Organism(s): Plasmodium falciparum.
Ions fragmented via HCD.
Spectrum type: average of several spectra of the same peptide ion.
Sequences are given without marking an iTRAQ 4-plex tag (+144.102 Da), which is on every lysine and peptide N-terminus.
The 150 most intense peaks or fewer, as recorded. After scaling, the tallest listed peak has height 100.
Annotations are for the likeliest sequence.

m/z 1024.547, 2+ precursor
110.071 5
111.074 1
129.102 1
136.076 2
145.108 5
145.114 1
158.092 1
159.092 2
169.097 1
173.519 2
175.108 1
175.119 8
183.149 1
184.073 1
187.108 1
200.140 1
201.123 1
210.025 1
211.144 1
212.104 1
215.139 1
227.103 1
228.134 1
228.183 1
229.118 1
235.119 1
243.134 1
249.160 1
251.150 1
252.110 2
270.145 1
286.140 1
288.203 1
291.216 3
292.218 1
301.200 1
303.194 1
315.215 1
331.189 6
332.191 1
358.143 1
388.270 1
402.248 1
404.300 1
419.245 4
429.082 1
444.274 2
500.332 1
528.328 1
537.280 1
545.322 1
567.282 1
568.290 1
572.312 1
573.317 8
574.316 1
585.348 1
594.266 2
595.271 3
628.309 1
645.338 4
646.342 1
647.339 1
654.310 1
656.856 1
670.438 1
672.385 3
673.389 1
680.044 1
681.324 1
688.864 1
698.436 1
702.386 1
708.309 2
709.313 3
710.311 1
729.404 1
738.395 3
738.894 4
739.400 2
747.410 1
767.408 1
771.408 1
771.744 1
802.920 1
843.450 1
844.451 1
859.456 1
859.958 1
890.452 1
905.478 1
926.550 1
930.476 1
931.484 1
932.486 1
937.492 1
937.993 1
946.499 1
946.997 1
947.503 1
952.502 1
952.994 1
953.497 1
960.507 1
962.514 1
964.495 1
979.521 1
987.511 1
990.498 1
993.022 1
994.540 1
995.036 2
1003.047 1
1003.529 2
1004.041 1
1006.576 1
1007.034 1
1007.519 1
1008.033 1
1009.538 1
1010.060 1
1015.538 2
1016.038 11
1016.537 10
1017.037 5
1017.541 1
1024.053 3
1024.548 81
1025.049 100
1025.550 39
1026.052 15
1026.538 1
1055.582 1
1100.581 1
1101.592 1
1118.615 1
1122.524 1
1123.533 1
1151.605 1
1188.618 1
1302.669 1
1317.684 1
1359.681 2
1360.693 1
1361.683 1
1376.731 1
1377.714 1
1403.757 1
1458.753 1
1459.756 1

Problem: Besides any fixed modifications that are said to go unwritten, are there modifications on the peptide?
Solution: No, there is none to report.

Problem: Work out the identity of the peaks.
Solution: 175.119 is y1 | 288.203 is y2 | 419.245 is y3 | 645.338 is y5 | 1118.615 is y9 | 688.864 is y12++ | 738.395 is y13++ | 802.920 is y14++ | 859.456 is y15++ | 331.189 is b1 | 444.274 is b2 | 573.317 is b3 | 672.385 is b4 | 729.404 is b5 | 843.450 is b6 | 930.476 is b7 | 987.511 is b8 | 1100.581 is b9 | 1403.757 is b11 | 702.386 is b11++ | 937.492 is b15++ | 158.092 is y1-NH3 | 628.309 is y5-NH3 | 1101.592 is y9-NH3 | 1188.618 is y10-NH3 | 1302.669 is y11-NH3 | 1359.681 is y12-NH3 | 1458.753 is y13-NH3 | 303.194 is a1 | 545.322 is a3 | 1015.538 is parent-H2O++ | 1016.038 is parent-NH3++ | 1024.548 is parent++ | 201.123 is internal-EV-CO | 215.139 is internal-LE-CO | 227.103 is internal-PE | 229.118 is internal-EV | 243.134 is internal-LE | 286.140 is internal-EVG | 358.143 is internal-PEM | 159.092 is W immonium | 145.108 is whole tag | 332.191 is b1 isotope | 574.316 is b3 isotope | 646.342 is y5 isotope | 647.339 is y5 2nd isotope | 673.389 is b4 isotope | 738.894 is y13++ isotope | 739.400 is y13++ 2nd isotope | 844.451 is b6 isotope | 859.958 is y15++ isotope | 931.484 is b7 isotope | 932.486 is b7 2nd isotope | 937.993 is b15++ isotope | 1016.537 is parent-NH3++ isotope | 1017.037 is parent-NH3++ 2nd isotope | 1017.541 is parent-NH3++ 3rd isotope | 1025.049 is parent++ isotope | 1025.550 is parent++ 2nd isotope | 1026.052 is parent++ 3rd isotope | 1360.693 is y12-NH3 isotope | 1361.683 is y12-NH3 2nd isotope | 1459.756 is y13-NH3 isotope

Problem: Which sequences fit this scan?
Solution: {"WLEVGNSGIFRPEMLR": 0.99}

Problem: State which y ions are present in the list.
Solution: y1, y2, y3, y5, y9, y12, y13, y14 and y15.

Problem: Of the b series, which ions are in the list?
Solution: b1, b2, b3, b4, b5, b6, b7, b8, b9, b11 and b15.

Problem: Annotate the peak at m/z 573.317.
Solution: m/z 573.317 corresponds to b3, i.e. the first 3 residues (WLE), charge 1+.